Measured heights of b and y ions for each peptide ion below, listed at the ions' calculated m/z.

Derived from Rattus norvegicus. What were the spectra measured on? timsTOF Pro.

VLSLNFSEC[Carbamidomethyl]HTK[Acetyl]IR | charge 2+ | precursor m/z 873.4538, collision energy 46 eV
213.160 : 70 b(2), 300.192 : 93 b(3), 413.276 : 85 b(4), 458.309 : 53 y(3), 527.319 : 77 b(5),
559.356 : 67 y(4), 674.387 : 19 b(6), 696.415 : 100 y(5), 856.446 : 82 y(6), 985.488 : 73 y(7),
1050.492 : 55 b(9), 1072.520 : 52 y(8), 1219.589 : 92 y(9), 1288.599 : 34 b(11), 1333.632 : 99 y(10),
1446.716 : 48 y(11), 1533.748 : 38 y(12)

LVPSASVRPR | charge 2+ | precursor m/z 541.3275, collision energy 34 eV
272.172 : 30 y(2), 428.273 : 19 y(3), 527.341 : 47 y(4), 614.373 : 32 y(5), 685.410 : 41 y(6),
772.442 : 45 y(7), 810.483 : 49 b(8), 869.495 : 100 y(8), 907.536 : 30 b(9)

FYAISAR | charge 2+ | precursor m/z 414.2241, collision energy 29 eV
311.139 : 10 b(2), 333.188 : 11 y(3), 382.176 : 4 b(3), 446.272 : 28 y(4), 517.309 : 100 y(5),
680.373 : 46 y(6)

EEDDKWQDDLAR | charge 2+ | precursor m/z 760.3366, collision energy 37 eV
589.294 : 40 y(5), 617.241 : 100 b(5), 717.353 : 45 y(6), 903.432 : 50 y(7), 931.379 : 42 b(7),
1046.406 : 35 b(8), 1161.433 : 19 b(9), 1261.581 : 19 y(10)

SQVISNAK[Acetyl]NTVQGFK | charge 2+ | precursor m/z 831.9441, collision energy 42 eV
216.098 : 51 b(2), 315.166 : 85 b(3), 351.203 : 51 y(3), 428.250 : 48 b(4), 479.261 : 100 y(4),
515.282 : 40 b(5), 578.330 : 35 y(5), 629.325 : 33 b(6), 679.377 : 37 y(6), 700.362 : 33 b(7),
793.420 : 63 y(7), 870.468 : 41 b(8), 963.526 : 21 y(8), 984.511 : 37 b(9), 1034.563 : 40 y(9),
1085.559 : 31 b(10), 1148.606 : 23 y(10), 1235.638 : 43 y(11), 1348.722 : 34 y(12), 1447.790 : 6 y(13)

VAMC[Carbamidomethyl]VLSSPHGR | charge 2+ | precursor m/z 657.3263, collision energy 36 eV
302.153 : 20 b(3), 369.199 : 15 y(3), 462.184 : 20 b(4), 466.252 : 28 y(4), 553.284 : 16 y(5),
561.252 : 28 b(5), 640.316 : 49 y(6), 753.400 : 100 y(7), 761.368 : 18 b(7), 852.469 : 28 y(8),
1012.499 : 13 y(9), 1143.540 : 10 y(10), 1214.577 : 7 y(11)

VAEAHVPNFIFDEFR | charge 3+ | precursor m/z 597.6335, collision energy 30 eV
322.187 : 15 y(2), 357.166 : 38 y(5) 2+, 409.711 : 42 b(8) 2+, 451.230 : 27 y(3), 508.251 : 26 b(5),
566.257 : 34 y(4), 607.320 : 40 b(6), 713.325 : 100 y(5), 810.894 : 40 y(13) 2+, 818.416 : 17 b(8),
826.409 : 51 y(6), 846.412 : 26 y(14) 2+, 965.484 : 20 b(9), 973.478 : 23 y(7), 1078.568 : 20 b(10),
1184.573 : 15 y(9), 1283.642 : 12 y(10)

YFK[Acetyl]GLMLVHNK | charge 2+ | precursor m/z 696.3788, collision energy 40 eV
261.156 : 38 y(2), 311.139 : 34 b(2), 398.215 : 44 y(3), 481.245 : 83 b(3), 497.283 : 43 y(4),
538.266 : 36 b(4), 610.367 : 33 y(5), 651.350 : 6 b(5), 741.408 : 30 y(6), 782.391 : 36 b(6),
854.492 : 45 y(7), 895.475 : 11 b(7), 911.513 : 100 y(8), 994.543 : 31 b(8), 1081.619 : 41 y(9),
1228.687 : 36 y(10)

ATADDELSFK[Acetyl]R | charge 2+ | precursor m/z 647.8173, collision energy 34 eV
345.224 : 55 y(2), 474.183 : 85 b(5), 492.293 : 100 y(3), 579.325 : 86 y(4), 603.226 : 75 b(6),
692.409 : 53 y(5), 803.342 : 20 b(8), 821.452 : 47 y(6), 936.479 : 91 y(7), 1051.505 : 52 y(8),
1122.543 : 43 y(9)

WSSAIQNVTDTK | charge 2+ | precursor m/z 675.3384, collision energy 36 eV
248.160 : 47 y(2), 361.151 : 36 b(3), 464.235 : 94 y(4), 563.304 : 52 y(5), 677.346 : 63 y(6),
787.373 : 58 b(7), 805.405 : 100 y(7), 918.489 : 58 y(8), 1076.558 : 41 y(10), 1163.590 : 36 y(11)

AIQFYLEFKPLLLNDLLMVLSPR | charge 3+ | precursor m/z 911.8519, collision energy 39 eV
272.172 : 53 y(2), 313.187 : 72 b(3), 359.204 : 42 y(3), 460.255 : 72 b(4), 472.288 : 48 y(4),
571.356 : 51 y(5), 623.319 : 79 b(5), 702.397 : 51 y(6), 815.481 : 60 y(7), 861.521 : 65 y(15) 2+,
903.495 : 73 b(15) 2+, 928.565 : 39 y(8), 935.055 : 65 y(16) 2+, 960.037 : 57 b(16) 2+, 1012.514 : 66 b(8),
1016.580 : 100 b(17) 2+, 1043.592 : 36 y(9), 1137.650 : 46 y(19) 2+, 1270.719 : 42 y(11), 1350.746 : 54 b(11),
1383.803 : 31 y(12)

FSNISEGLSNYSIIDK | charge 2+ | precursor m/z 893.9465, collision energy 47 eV
235.108 : 32 b(2), 575.340 : 23 y(5), 678.309 : 16 b(6), 735.331 : 30 b(7), 738.403 : 29 y(6),
848.415 : 36 b(8), 852.446 : 99 y(7), 939.478 : 100 y(8), 1052.562 : 32 y(9), 1109.584 : 57 y(10),
1325.658 : 21 y(12)

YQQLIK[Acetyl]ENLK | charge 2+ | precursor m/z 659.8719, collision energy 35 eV
260.197 : 11 y(2), 292.129 : 40 b(2), 374.240 : 11 y(3), 420.188 : 54 b(3), 503.282 : 35 y(4),
533.272 : 38 b(4), 646.356 : 10 b(5), 673.388 : 33 y(5), 786.472 : 100 y(6), 816.461 : 13 b(6),
899.556 : 19 y(7), 945.504 : 4 b(7), 1027.615 : 63 y(8), 1059.547 : 11 b(8), 1155.673 : 2 y(9)

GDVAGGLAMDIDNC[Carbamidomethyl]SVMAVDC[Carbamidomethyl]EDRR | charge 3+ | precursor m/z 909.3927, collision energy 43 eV
272.124 : 36 b(3), 331.220 : 39 y(2), 343.161 : 59 b(4), 400.183 : 42 b(5), 457.204 : 39 b(6),
570.288 : 34 b(7), 641.325 : 100 b(8), 735.320 : 27 y(5), 806.337 : 71 y(13) 2+, 863.851 : 45 y(14) 2+,
920.393 : 59 y(15) 2+, 977.906 : 13 y(16) 2+, 1000.477 : 5 b(11), 1043.427 : 52 y(17) 2+, 1078.945 : 58 y(18) 2+,
1135.487 : 28 y(19) 2+, 1163.998 : 33 y(20) 2+, 1192.509 : 34 y(21) 2+, 1228.027 : 40 y(22) 2+, 1229.547 : 18 b(13)